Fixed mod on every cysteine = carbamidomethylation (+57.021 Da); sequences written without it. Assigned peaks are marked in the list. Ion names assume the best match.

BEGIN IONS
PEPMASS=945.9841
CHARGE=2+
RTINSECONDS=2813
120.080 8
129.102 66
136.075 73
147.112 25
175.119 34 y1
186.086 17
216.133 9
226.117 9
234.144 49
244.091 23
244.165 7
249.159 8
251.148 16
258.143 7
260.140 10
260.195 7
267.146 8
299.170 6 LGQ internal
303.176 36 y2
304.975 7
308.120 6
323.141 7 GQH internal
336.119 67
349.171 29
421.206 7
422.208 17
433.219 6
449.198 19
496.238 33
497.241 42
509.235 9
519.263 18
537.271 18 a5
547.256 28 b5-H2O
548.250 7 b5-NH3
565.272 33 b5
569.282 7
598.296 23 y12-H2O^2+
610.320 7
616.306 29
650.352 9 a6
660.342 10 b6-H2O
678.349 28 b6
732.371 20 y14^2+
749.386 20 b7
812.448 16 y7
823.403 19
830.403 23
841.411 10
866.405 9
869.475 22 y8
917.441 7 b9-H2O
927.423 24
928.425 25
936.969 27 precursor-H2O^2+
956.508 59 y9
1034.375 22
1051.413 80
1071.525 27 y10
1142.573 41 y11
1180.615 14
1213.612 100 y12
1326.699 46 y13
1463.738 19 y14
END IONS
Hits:
- ELGQHLAADSGPGLIEQR (99%)
Chemical formula: C80H131N25O28 | Theoretical neutral mass: 1889.9595 Da | Order taken from the database: E1-Q4, P12-E16

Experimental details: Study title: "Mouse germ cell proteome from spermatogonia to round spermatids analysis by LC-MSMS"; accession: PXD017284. The sample was prepared from Mus musculus. Sample details: material: male germ cells; fraction: fraction 1. The proteins were cleaved with trypsin. Fragmentation: HCD; instrument: Q Exactive HF.